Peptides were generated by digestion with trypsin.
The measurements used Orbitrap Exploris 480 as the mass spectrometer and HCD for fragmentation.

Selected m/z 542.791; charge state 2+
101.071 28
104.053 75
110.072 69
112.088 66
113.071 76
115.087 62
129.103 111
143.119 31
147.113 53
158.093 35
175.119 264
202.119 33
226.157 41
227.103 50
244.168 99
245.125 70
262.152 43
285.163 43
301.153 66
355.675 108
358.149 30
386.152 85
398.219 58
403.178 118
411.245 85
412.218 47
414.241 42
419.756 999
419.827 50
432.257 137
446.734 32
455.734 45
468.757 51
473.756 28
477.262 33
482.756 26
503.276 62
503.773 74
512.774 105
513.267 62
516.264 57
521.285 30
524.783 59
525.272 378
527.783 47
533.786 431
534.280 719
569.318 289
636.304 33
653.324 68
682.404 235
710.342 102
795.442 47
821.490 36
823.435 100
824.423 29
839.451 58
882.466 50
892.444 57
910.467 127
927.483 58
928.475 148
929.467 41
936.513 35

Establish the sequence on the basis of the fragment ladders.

Precursor m/z 542.791 at 2+ works out to 1083.567 Da neutral mass.

Starting from water plus a proton (19.018), the y series reads from the C-terminus:
y1 175.119: +156.101 = R
y2 262.152: +87.033 = S
y4 432.257: +170.105 = a gap, perhaps A + V, or G + L/I
y5 569.318: +137.061 = H
y6 682.404: +113.086 = L/I
Difference between MH+ and the last y ion: 402.17 = an unread stretch

b series, read from the N-terminus, beginning at a proton (1.007):
b(n) 403.178: +402.171 = an unread stretch
b(n) 516.264: +113.086 = L/I
b(n) 653.324: +137.060 = H
b(n) 710.342: +57.018 = G
b(n) 823.435: +113.093 = L/I
b(n) 910.467: +87.032 = S
End of the b ladder to MH+ - H2O: 156.10 = R

These steps get as far as [gap 402.171]LHGLSR, leaving the gaps open. Read L as L or I.

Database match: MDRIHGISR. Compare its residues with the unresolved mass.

402.171 Da is MDR, whose residues add up to 402.169.
The peptide's calculated mass is 1083.561 Da.

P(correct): 99%
Assignments: 104.053 [imm. M]; 110.072 [imm. H]; 112.088 [imm. R-NH3]; 158.093 [y1-NH3]; 175.119 [y1]; 245.125 [y2-NH3]; 262.152 [y2]; 285.163 [y5++]; 355.675 [b6++]; 386.152 [b3-NH3]; 403.178 [b3]; 411.245 [y7-NH3++]; 412.218 [b7++]; 419.756 [y7++]; 432.257 [y4]; 446.734 [b8-H2O++]; 455.734 [b8++]; 468.757 [y8-NH3++]; 516.264 [b4]; 533.786 [p-H2O++]; 534.280 [p-NH3++]; 569.318 [y5]; 653.324 [b5]; 682.404 [y6]; 710.342 [b6]; 823.435 [b7]; 882.466 [a8]; 892.444 [b8-H2O]; 910.467 [b8]; 936.513 [y8-NH3]